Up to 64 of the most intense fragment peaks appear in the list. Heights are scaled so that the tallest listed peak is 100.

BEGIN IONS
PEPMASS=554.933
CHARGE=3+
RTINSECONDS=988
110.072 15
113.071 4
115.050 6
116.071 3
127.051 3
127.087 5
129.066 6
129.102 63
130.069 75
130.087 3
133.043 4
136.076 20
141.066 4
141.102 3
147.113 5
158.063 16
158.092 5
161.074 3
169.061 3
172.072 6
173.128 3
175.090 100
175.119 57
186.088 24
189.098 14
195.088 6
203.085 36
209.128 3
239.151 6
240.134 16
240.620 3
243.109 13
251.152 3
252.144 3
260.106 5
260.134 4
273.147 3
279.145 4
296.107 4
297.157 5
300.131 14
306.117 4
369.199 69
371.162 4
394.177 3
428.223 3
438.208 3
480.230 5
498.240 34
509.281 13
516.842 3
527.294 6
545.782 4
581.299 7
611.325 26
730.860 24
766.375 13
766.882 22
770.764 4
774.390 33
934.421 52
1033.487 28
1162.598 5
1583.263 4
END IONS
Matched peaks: {"175.119": "y1+ +R", "369.199": "y3+ +GH", "498.240": "y4+ +E", "611.325": "y5+ +I", "774.390": "y6+ +Y", "934.421": "y7+ +C(cam)", "1033.487": "y8+ +V", "581.299": "y9++ +K", "730.860": "y13++", "766.375": "y14++ +A", "203.085": "b2+ +MA", "260.106": "b3+ +G", "158.092": "y1-NH3+", "480.230": "y4-H2O+", "240.620": "y4-H2O++", "175.090": "a2+", "115.050": "GG internal", "129.066": "AG internal", "172.072": "GGG internal", "186.088": "GQ internal", "195.088": "GH internal", "243.109": "GGQ internal", "300.131": "GGGQ internal", "110.072": "imm(H)", "133.043": "imm(C(cam))", "136.076": "imm(Y)", "766.882": "y14++ iso1"}
Proposed sequence: MAGGGQKVC(cam)YIEGHR
Probability: 0.99
Modifications: carbamidomethylation on C9; Chemical formula: C69H111N23O21S2; Species: Homo sapiens; Precursor neutral mass: 1661.777 Da; Residues the ladder does not order: G4-Q6, G13-H14

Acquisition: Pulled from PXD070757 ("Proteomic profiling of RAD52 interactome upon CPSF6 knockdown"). The biological source of the sample is Homo sapiens. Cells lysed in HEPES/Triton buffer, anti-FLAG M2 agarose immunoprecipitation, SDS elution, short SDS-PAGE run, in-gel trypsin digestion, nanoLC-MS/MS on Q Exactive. Recorded for this sample: strain: HEK293T; material: cells; treatment: RAD52-FLAG bait; extract: anti-FLAG immunoprecipitation. Digestion of the proteins employed trypsin. For these measurements the instrument was Q Exactive and fragmentation was done by HCD.